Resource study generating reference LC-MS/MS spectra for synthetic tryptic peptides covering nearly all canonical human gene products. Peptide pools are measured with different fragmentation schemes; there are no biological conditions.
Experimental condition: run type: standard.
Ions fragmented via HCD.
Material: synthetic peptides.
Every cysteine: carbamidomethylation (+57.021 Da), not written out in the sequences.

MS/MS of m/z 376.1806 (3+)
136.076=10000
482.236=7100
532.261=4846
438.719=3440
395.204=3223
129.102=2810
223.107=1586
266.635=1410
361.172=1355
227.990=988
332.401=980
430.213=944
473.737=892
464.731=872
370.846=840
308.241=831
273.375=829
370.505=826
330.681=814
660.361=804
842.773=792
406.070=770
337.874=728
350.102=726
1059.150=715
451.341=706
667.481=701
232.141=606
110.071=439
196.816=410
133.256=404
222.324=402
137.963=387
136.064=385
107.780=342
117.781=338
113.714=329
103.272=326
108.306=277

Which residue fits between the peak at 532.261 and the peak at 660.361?
Subtraction gives 128.100, which matches the residue mass of lysine (K) (128.095).

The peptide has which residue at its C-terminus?
R (arginine).

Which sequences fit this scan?
YSSEKHYGR
Estimated probability: 0.99
Runners-up: nothing close

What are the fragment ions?
y2 = 232.14, y3 = 395.20, y4 = 532.26, y4 2+ = 266.64, y5 = 660.36, y5 2+ = 330.68, y7 2+ = 438.72, y8 2+ = 482.24, y7-NH3 2+ = 430.21, a2 = 223.11, precursor-NH3 3+ = 370.51, imm. H = 110.07, imm. Y = 136.08